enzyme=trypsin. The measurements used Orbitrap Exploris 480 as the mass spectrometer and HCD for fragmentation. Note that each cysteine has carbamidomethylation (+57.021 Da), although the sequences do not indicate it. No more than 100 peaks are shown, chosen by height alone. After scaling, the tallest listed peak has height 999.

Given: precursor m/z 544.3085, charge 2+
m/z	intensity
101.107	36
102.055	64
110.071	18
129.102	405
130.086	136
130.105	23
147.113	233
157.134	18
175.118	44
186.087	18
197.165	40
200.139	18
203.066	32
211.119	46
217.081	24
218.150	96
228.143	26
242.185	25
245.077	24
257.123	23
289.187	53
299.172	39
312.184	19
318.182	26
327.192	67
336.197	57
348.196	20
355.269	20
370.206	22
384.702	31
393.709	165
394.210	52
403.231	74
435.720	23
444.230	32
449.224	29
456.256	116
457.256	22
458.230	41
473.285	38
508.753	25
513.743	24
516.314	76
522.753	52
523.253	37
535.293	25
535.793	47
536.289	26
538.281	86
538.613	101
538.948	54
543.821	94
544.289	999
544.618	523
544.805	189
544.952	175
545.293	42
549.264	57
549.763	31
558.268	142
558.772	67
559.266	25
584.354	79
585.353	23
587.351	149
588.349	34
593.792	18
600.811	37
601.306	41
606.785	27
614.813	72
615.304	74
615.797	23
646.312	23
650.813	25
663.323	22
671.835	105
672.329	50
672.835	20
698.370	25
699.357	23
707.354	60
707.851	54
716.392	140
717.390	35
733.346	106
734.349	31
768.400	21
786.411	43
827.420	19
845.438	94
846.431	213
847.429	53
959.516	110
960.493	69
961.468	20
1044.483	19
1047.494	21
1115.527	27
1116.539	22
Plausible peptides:
#1 KLLSQEVDR	0.90
Molecular formula: C46H82N14O16; Mass error: -0.8 ppm; Cleavages seen: 5 of 8
Peak labels:
m/z 101.11: a1
m/z 102.06: E immonium
m/z 175.12: y1
m/z 242.19: b2
m/z 355.27: b3
m/z 535.79: prec-17^2
m/z 646.31: y5
m/z 733.35: y6
m/z 734.35: y6 iso1
m/z 846.43: y7
m/z 847.43: y7 iso1
m/z 959.52: y8
Likely also present: ARLDKSDEEAINAAK [z=3] - y1 147.11, y2 218.15, b2 228.14, y3 289.19, y4 403.23, b4 456.26, y5 516.31, b5 584.35, y6 587.35, y7 716.39, b7 786.41, y8 845.44, y10 1047.49, b10 1115.53